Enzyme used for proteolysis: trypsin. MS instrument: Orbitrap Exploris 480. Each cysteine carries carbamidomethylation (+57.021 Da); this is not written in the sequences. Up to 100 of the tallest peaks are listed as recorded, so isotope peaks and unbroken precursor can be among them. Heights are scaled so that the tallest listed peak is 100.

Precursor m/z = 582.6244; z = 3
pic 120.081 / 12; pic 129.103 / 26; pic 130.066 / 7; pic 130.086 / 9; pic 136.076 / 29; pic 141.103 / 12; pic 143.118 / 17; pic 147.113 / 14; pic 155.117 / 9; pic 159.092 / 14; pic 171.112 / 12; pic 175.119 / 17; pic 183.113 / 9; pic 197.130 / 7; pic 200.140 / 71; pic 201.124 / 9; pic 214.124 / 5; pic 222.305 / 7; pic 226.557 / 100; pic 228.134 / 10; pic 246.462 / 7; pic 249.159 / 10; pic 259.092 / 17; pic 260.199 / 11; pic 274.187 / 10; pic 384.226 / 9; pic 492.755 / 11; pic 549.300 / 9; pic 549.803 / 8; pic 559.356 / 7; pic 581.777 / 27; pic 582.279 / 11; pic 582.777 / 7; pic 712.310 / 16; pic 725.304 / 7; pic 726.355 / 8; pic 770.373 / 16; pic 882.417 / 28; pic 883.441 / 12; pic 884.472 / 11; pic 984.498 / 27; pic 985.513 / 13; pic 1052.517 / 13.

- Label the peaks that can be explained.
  {"147.113": "y1 +K", "260.199": "y2 +L", "770.373": "y6", "883.441": "y7 +I", "984.498": "y8 +T", "492.755": "y8++", "549.300": "y9++ +I", "228.134": "b2 +NI", "129.103": "y1-H2O", "130.086": "y1-NH3", "200.140": "a2", "136.076": "Imm-Y", "549.803": "y9++ 13C"}

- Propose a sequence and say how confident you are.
  NIEEYITIHDEELK (secure, 99%)

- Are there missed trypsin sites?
  None present.

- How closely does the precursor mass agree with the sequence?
  We calculate m/z 582.6246, so the error is -0.3 ppm.

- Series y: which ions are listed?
  y1, y2, y6, y7, y8 and y9.

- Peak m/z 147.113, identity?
  The annotation at m/z 147.113 is y1, which stands for the last residue (K), charge 1+.